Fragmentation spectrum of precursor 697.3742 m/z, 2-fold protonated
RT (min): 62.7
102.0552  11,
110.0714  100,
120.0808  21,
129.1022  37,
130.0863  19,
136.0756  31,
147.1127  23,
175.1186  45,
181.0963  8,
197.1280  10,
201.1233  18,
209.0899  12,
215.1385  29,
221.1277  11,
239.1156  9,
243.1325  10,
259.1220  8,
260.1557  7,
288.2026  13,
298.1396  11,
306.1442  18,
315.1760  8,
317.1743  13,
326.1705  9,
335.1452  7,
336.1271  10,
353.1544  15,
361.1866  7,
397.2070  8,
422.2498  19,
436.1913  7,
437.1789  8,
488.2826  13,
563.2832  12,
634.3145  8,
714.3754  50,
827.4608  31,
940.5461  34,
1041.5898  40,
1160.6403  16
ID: TNHTILPEALER - near certain
Modifications: none
Monoisotopic mass: 1392.7361 Da
Error: -1.6 ppm
Share of listed intensity explained: 60%
Bonds covered: 6 of 11
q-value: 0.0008
Species: Schistosoma mansoni
Cleavage: one end was not made by the enzyme
Peak identities: 102.06 [Imm-E]; 110.07 [Imm-H]; 175.12 [y1]; 197.13 [int TI-H2O]; 215.14 [int TI]; 239.12 [int HT]; 243.13 [int LE]; 298.14 [int PEA]; 335.15 [b3-H2O]; 336.13 [b3-NH3]; 353.15 [b3]; 436.19 [b4-H2O]; 437.18 [b4-NH3]; 488.28 [y4]; 714.38 [y6]; 827.46 [y7]; 940.55 [y8]; 1041.59 [y9]; 1160.64 [y10-H2O]

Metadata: The sample was obtained from Schistosoma mansoni. Conditions of this sample: material: male posterior third (back end); time: adult, 45 days after mouse infection; sex: male. Proteins were cut into peptides with trypsin.